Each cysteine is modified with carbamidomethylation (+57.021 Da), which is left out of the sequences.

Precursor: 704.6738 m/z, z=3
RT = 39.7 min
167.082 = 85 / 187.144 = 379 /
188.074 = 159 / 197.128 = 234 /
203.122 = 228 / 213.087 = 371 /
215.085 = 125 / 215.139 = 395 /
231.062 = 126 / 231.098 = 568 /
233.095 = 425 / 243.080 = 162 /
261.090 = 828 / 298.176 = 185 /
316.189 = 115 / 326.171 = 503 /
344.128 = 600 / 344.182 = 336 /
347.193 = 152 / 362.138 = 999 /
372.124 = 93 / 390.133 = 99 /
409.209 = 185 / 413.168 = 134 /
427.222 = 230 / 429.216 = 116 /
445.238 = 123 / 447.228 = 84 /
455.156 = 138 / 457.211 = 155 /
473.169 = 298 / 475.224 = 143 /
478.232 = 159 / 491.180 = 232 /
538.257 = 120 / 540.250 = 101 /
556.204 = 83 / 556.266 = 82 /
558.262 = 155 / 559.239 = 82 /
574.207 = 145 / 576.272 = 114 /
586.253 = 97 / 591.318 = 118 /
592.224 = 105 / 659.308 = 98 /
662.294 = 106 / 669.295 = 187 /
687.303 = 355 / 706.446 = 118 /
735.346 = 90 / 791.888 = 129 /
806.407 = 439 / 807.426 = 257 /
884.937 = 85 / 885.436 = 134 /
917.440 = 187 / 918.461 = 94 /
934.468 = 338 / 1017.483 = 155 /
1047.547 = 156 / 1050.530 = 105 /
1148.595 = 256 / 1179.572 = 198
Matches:
* DDLSVLDLSHNQLTECPR [highly likely]
Mods: only the fixed ones | Molecular formula: C87H142N26O33S | Calculated monoisotopic mass: 2110.9953 Da | Precursor mass error: +2.0 ppm | Matched intensity: 7% | Protein: Protein flightless-1 homolog (FLII, Q13045) | Position in protein: 104-121 | Species: Homo sapiens | Neutral mass: 2111.000 Da | Cleavage: one end was not made by the enzyme
Explained peaks: 231.062 b2 | 413.168 b4-H2O | 662.294 y5 | 735.346 y12++ | 791.888 y13++ | 884.937 y15++ | 885.436 y7-H2O | 1017.483 y8

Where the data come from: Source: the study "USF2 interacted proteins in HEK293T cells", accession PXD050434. Derived from Homo sapiens. Recorded for this sample: strain: HEK293T; material: cells; genotype: overexpression of GFP-USF2; treatment: GFP-Trap pull-down (bait GFP-USF2); extract: GFP-Trap eluate. Proteolytic enzyme: trypsin. Setup: Orbitrap Exploris 240, HCD.